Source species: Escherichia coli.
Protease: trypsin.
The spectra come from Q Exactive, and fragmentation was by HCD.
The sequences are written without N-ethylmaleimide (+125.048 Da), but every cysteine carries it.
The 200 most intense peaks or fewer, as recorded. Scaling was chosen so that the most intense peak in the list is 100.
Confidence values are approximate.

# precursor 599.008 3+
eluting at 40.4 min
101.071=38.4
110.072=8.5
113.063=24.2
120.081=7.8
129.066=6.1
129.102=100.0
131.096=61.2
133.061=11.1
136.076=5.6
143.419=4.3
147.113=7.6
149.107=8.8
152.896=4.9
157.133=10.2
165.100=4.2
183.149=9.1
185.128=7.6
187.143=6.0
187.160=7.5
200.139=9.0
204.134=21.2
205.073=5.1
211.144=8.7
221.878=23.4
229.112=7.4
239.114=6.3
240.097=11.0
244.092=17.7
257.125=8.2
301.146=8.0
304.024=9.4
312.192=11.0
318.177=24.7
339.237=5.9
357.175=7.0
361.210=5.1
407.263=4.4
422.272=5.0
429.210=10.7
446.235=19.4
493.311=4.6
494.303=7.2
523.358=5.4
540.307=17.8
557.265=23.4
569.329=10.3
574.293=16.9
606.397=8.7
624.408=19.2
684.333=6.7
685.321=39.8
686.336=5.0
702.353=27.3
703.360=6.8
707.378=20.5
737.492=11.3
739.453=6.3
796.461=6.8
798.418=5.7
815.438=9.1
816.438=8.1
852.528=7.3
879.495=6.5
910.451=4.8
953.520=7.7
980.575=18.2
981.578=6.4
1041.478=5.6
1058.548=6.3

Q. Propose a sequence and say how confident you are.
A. LAKPLTLDQLQQQNGK
Confidence: very strong

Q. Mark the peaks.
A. 147.113: y1, 204.134: y2, 318.177: y3, 446.235: y4, 574.293: y5, 702.353: y6, 815.438: y7, 185.128: b2, 523.358: b5, 624.408: b6, 737.492: b7, 852.528: b8, 980.575: b9, 129.102: y1-H2O, 301.146: y3-NH3, 429.210: y4-NH3, 557.265: y5-NH3, 685.321: y6-NH3, 798.418: y7-NH3, 606.397: b6-H2O, 157.133: a2, 312.192: internal-PLT, 339.237: internal-KPL, 357.175: internal-LDQ, 540.307: internal-PLTLD, 101.071: Imm-Q, 703.360: y6 M+1, 816.438: y7 M+1, 981.578: b9 M+1

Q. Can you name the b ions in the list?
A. b2, b5, b6, b7, b8 and b9.